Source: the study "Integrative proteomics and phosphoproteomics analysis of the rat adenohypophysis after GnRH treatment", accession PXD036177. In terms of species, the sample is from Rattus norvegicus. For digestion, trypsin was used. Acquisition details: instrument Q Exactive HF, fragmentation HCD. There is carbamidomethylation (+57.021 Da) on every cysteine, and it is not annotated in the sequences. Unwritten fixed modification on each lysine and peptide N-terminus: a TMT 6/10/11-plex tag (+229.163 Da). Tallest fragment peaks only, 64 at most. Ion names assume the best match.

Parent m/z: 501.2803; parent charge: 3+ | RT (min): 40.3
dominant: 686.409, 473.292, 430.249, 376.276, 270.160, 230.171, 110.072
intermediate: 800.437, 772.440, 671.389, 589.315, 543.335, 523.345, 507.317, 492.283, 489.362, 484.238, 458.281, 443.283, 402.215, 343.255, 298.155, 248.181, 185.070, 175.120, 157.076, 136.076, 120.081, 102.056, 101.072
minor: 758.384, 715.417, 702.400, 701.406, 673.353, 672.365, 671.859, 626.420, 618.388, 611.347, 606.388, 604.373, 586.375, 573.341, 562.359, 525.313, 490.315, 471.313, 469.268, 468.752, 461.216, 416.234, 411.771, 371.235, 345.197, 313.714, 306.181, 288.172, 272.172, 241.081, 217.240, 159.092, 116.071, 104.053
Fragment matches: y1 = 175.120 | y2 = 272.172 | y5 = 589.315 | y6 = 702.400 | b2 = 430.249 | b3 = 543.335 | b4 = 671.389 | b5 = 800.437 | y5-CH4SO = 525.313 | a5 = 772.440 | imm. Q = 101.072 | imm. E = 102.056 | imm. M = 104.053 | tag ion = 230.171
Sequence: AEIQELAM(+15.99)VPR
Probability: 0.90
PTMs: oxidation on M8
Chemical formula: C62[13C]4H113N16[15N]O20S
Mass error: +1.2 ppm
Matched intensity: 24%
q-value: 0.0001
Observed mass: 1500.819 Da
Order not fixed by the main ion series: A1-E2, A7-V9